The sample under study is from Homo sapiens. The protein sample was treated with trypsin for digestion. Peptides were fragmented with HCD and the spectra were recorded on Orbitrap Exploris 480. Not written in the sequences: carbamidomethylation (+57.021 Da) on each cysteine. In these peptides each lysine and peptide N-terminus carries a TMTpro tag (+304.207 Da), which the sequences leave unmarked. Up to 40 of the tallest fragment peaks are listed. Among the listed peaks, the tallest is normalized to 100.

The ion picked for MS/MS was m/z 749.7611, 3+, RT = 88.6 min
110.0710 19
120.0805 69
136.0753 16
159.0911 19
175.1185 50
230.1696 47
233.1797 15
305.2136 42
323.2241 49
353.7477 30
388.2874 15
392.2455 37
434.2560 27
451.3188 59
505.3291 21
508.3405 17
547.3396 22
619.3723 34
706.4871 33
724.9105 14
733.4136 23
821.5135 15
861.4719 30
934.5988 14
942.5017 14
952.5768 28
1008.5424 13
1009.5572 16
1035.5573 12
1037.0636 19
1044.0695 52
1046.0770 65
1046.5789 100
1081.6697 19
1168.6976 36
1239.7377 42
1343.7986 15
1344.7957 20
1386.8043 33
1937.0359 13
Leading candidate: SLNNQFASFIDKVR (very strong)
PTMs: only the fixed ones | Mass error: -2.4 ppm | Intensity explained: 44% | Cleavages seen: 12 of 13
Assigned peaks: 120.0805 [Imm-F]; 175.1185 [y1]; 305.2136 [cleaved tag]; 353.7477 [y3++]; 392.2455 [b1]; 505.3291 [b2]; 619.3723 [b3]; 706.4871 [y3]; 733.4136 [b4]; 821.5135 [y4]; 861.4719 [b5]; 934.5988 [y5]; 1008.5424 [b6]; 1081.6697 [y6]; 1168.6976 [y7]; 1239.7377 [y8]; 1386.8043 [y9]